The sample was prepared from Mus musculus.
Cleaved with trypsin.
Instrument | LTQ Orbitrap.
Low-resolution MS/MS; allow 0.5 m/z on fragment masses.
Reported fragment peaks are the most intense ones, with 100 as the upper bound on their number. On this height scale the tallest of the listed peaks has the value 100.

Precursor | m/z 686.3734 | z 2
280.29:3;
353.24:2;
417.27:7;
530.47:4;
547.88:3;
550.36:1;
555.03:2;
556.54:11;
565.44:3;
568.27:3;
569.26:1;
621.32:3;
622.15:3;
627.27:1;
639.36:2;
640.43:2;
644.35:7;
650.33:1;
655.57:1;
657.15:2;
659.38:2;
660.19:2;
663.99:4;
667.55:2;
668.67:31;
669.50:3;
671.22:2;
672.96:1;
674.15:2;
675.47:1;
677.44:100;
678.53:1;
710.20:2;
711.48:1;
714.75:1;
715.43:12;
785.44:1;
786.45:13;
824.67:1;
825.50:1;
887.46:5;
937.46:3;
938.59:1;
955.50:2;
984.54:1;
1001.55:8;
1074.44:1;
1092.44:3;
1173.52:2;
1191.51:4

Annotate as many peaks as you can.
280.29 [y2], 417.27 [y3], 530.47 [y4], 644.35 [y5], 715.43 [y6], 786.45 [y7], 887.46 [y8], 1001.55 [y9], 565.44 [y10^2+], 955.50 [b9], 1092.44 [b10], 1191.51 [b11], 556.54 [y10-H2O^2+], 568.27 [b5-H2O], 639.36 [b6-H2O], 937.46 [b9-H2O], 1173.52 [b11-H2O], 677.44 [parent-H2O^2+], 938.59 [b9-H2O isotope]

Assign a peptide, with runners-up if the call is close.
ELQNTAANLHVR[Label:13C(6)] - 99%

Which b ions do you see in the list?
b9, b10 and b11.